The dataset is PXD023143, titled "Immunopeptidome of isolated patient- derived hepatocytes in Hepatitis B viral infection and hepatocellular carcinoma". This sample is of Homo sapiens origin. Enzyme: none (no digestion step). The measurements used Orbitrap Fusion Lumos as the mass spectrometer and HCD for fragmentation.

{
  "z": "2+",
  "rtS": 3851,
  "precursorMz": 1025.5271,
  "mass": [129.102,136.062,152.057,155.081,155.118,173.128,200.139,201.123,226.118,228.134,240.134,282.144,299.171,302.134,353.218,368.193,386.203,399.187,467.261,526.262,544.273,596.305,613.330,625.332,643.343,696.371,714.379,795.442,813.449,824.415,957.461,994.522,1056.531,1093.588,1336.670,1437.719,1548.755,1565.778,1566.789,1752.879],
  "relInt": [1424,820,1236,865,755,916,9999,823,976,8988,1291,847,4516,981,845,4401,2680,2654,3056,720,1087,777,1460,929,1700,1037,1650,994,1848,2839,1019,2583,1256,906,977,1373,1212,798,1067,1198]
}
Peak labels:
| m/z | ion |
|---|---|
| 824.415 | y7 |
| 994.522 | y9 +GL |
| 1093.588 | y10 +V |
| 1336.670 | y12 +NE |
| 1437.719 | y13 +T |
| 1565.778 | y14 +Q |
| 228.134 | b2 +NI |
| 299.171 | b3 +A |
| 386.203 | b4 +S |
| 613.330 | b6 +VQ |
| 714.379 | b7 +T |
| 957.461 | b9 +NE |
| 1056.531 | b10 +V |
| 1548.755 | y14-NH3 |
| 282.144 | b3-NH3 |
| 368.193 | b4-H2O |
| 467.261 | b5-H2O |
| 596.305 | b6-NH3 |
| 696.371 | b7-H2O |
| 1752.879 | b17-NH3 |
| 200.139 | a2 |
| 173.128 | int TV-CO |
| 201.123 | int TV |
| 1566.789 | y14 isotope |
Shortlist:
#1 NIASVQTNEVGLKQADTVY (prob. 99%)
Mods: none
Molecular formula: C88H144N24O32
Monoisotopic mass: 2049.0378 Da
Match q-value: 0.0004
Protein: Carbamoyl-phosphate synthase [ammonia], mitochondrial (CPS1, P31327)
Position in protein: 465-483
Protein's organism: Homo sapiens
Measured neutral mass: 2049.040 Da
Residues the ladder does not order: N1-I2, N8-E9, G11-L12, K13-Y19